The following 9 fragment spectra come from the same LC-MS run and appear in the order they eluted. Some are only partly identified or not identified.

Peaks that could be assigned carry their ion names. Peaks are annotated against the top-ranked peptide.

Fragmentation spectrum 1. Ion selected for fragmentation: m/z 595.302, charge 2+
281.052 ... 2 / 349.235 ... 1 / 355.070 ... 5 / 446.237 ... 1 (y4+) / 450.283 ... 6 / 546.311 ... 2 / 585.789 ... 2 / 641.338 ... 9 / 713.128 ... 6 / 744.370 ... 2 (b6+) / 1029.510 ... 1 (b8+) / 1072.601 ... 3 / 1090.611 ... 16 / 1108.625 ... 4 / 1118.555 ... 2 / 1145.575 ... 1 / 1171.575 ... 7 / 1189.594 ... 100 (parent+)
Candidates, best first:
  YPRTPEERAA (uncertain, 60%)

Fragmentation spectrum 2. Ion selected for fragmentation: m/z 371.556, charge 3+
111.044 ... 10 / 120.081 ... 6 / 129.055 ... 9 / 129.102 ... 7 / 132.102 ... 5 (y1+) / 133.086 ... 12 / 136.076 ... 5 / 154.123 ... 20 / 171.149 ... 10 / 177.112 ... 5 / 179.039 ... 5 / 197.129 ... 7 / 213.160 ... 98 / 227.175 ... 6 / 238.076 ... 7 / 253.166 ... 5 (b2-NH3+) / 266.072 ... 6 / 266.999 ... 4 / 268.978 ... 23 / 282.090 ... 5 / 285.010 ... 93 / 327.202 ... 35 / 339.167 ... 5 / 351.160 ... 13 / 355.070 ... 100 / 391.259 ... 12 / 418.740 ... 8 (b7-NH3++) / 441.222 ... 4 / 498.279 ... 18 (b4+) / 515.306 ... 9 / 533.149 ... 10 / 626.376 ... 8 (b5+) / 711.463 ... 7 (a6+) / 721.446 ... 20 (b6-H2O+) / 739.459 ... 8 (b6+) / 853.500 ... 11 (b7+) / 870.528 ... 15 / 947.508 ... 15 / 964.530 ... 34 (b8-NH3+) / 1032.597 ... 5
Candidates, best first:
  LRNNKLNQL (secure, 99%)
PTMs: none; Calculated mass: 1111.6462 Da; Protein: VPS35 endosomal protein-sorting factor-like (VPS35L, Q7Z3J2); Position in protein: 904-912; Order not shown by the fragments: L1-N4

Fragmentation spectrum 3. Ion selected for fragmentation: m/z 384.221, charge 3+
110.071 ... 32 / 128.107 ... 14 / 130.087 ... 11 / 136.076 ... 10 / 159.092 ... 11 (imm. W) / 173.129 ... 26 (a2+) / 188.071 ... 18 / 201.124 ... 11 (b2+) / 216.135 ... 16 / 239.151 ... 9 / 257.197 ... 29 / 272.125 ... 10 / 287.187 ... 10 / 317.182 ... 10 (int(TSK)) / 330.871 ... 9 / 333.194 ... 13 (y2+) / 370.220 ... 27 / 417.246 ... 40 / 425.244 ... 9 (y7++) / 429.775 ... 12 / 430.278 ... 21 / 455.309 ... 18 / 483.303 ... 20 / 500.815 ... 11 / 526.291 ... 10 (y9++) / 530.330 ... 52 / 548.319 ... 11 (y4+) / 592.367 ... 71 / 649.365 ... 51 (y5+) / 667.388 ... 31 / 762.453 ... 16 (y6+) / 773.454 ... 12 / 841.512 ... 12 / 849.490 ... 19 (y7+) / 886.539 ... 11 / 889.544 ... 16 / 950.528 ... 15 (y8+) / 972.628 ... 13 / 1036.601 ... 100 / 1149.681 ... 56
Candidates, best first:
  VTTSITSKKW (secure, 99%)
PTMs: none; Calculated mass: 1149.6394 Da; Protein: FYN-binding protein 1 (FYB1, O15117); Position in protein: 713-722; Order not shown by the fragments: S7-K8, K9-W10
Likely co-fragmented peptide: VRNLHIREL (3+), giving 370.220 (b3+); 417.246 (y3+); 483.303 (b4+); 530.330 (y4+); 667.388 (y5+); 889.544 (b7+)

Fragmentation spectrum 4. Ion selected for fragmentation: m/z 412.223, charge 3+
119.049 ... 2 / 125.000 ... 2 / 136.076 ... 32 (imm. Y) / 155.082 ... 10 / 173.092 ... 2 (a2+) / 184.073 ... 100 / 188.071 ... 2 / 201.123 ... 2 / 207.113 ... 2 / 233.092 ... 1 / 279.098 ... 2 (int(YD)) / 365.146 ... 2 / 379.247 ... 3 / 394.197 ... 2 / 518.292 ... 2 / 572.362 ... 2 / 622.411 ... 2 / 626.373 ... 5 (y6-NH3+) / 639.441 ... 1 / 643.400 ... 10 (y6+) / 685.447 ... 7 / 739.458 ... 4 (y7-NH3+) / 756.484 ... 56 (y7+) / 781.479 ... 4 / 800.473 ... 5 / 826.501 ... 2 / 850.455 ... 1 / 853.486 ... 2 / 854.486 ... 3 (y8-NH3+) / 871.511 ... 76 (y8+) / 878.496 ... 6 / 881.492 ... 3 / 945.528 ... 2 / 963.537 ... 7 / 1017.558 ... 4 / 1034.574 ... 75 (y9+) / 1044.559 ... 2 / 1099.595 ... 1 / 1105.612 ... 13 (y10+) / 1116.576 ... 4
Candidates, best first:
  EAYDLGRRAIA (secure, 99%)
PTMs: none; Calculated mass: 1233.6466 Da; Protein: Proteasome subunit beta type-8 (PSMB8, P28062); Position in protein: 223-233; Order not shown by the fragments: G6-A11

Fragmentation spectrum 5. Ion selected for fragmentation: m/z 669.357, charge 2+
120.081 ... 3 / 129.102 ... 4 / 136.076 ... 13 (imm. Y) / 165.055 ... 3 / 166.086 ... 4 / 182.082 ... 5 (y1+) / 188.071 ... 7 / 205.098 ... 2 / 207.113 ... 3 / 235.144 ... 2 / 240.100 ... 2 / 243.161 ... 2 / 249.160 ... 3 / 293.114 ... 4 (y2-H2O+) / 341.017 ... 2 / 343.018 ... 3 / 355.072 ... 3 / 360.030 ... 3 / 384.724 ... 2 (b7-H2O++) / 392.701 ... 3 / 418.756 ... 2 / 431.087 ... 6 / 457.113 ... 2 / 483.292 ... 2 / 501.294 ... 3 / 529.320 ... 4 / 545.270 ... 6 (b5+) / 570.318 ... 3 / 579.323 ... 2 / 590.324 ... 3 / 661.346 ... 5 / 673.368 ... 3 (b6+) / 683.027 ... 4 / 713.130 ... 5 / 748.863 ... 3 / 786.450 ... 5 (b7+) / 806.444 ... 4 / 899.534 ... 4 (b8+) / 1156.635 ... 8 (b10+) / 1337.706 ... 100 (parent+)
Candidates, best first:
  RTSAEKLLQEY (secure, 99%)
PTMs: none; Calculated mass: 1336.6987 Da; Protein: 1-phosphatidylinositol 4,5-bisphosphate phosphodiesterase gamma-2 (PLCG2, P16885); Position in protein: 540-550; Order not shown by the fragments: R1-E5, Q9-E10

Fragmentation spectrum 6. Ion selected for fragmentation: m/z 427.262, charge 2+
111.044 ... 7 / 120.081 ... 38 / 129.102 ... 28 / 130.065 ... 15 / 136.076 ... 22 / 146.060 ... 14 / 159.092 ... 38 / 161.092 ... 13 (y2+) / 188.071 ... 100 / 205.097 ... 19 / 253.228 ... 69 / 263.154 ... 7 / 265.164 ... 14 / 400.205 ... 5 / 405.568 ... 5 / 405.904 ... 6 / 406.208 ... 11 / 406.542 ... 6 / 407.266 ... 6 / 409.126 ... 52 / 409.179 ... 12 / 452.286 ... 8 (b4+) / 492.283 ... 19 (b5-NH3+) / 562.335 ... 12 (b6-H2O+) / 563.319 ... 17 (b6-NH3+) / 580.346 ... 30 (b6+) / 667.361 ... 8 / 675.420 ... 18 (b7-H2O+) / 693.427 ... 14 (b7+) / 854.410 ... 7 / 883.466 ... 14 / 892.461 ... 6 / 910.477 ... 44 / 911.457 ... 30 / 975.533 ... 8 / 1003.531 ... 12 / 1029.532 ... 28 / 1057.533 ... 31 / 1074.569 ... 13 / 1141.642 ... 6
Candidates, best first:
  QPLIGAIAA (probable, 90%)
PTMs: none; Calculated mass: 852.5069 Da; Protein: Aldehyde dehydrogenase family 3 member A2 (ALDH3A2, P51648); Position in protein: 120-128; Order not shown by the fragments: Q1-I4, G5-A6

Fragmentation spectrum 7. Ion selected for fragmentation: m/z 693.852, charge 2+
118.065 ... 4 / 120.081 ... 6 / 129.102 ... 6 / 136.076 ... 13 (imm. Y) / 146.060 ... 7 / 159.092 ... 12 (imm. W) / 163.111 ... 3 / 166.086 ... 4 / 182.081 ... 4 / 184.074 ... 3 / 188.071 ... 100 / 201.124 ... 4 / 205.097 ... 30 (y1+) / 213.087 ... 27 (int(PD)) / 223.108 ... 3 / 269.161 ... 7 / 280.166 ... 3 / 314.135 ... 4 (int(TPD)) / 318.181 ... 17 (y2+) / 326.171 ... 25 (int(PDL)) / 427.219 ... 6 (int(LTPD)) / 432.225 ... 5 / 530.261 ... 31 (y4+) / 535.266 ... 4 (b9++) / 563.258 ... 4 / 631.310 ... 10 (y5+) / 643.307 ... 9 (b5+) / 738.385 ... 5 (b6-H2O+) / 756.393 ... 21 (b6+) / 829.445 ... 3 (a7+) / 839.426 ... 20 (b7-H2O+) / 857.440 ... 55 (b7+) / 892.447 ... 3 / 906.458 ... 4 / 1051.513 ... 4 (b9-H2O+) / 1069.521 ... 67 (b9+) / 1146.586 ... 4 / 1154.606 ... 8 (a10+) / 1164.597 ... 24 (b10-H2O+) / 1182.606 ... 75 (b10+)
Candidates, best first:
  KTYSYLTPDLW (secure, 99%)
PTMs: none; Calculated mass: 1385.6867 Da; Protein: Small ribosomal subunit protein uS5 (RPS2, P15880); Position in protein: 246-256; Order not shown by the fragments: K1-Y5, P8-D9

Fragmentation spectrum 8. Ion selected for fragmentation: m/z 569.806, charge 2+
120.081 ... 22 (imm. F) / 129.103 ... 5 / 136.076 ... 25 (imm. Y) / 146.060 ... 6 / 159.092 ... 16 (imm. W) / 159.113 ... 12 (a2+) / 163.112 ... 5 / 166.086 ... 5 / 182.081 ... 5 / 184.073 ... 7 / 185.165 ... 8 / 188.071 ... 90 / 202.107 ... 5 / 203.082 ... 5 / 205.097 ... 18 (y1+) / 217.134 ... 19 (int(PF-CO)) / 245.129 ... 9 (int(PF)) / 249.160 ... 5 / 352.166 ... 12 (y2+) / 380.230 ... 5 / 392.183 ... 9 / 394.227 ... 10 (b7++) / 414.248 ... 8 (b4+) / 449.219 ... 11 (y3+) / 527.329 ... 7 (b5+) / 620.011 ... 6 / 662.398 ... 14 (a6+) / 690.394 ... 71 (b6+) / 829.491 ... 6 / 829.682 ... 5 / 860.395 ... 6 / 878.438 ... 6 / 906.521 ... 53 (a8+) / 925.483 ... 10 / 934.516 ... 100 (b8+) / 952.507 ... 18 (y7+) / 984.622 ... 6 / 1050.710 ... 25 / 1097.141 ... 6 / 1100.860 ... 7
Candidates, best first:
  SVARIYPFW (secure, 99%)
PTMs: none; Calculated mass: 1137.5971 Da; Protein: Tetratricopeptide repeat protein 38 (TTC38, Q5R3I4); Position in protein: 164-172; Order not shown by the fragments: S1-V2, A3-R4

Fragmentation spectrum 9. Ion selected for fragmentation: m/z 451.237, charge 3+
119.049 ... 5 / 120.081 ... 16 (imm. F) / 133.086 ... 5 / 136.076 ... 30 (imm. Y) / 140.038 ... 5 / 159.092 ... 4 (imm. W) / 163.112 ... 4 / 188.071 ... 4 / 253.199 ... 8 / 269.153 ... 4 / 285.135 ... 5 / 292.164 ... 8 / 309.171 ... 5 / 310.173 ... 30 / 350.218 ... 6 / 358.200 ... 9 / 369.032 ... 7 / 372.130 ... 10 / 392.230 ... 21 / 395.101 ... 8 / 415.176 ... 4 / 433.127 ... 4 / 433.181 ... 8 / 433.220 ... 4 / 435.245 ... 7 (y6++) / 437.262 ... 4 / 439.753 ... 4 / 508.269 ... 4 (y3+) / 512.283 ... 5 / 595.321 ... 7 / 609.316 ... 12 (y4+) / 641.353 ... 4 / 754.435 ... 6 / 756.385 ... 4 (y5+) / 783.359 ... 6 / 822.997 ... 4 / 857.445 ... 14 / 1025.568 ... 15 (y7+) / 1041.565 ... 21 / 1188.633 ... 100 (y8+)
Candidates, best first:
  YYRIFTWRF (secure, 99%)
PTMs: none; Calculated mass: 1350.6873 Da; Protein: General transcription factor 3C polypeptide 1 (GTF3C1, Q12789); Position in protein: 1507-1515; Order not shown by the fragments: W7-F9

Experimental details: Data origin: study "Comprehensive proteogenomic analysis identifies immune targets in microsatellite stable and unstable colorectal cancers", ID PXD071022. Species of origin: Homo sapiens. Experimental condition: material: primary tumor tissue (colon); clinical group: colorectal adenocarcinoma; extract: HLA class I peptides (W6/32 immunoprecipitation). Prep note: protease digestion skipped. Which instrument? Orbitrap Ascend.